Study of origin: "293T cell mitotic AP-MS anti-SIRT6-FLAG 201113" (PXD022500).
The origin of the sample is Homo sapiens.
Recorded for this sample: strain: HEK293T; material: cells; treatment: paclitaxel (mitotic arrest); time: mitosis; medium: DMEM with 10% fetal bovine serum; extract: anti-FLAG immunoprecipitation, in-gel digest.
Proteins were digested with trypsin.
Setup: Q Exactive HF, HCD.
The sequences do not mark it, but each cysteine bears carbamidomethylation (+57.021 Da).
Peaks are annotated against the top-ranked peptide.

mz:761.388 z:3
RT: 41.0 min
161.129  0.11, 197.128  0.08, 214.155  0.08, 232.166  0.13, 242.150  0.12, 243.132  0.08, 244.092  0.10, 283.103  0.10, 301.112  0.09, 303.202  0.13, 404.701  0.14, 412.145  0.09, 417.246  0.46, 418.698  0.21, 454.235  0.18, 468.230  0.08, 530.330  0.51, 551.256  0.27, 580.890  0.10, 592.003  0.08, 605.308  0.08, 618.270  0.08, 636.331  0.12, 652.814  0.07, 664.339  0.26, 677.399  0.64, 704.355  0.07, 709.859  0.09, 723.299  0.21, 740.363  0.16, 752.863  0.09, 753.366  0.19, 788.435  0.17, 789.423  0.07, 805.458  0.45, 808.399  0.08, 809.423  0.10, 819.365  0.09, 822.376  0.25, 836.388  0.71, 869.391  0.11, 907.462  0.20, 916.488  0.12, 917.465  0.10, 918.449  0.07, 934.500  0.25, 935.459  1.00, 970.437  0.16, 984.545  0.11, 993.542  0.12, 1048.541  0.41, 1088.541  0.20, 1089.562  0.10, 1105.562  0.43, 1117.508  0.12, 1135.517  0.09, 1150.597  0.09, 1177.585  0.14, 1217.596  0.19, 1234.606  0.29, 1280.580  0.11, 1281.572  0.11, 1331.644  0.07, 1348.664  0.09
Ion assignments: none
Proposed peptides: not identified
Neutral mass: 2281.142 Da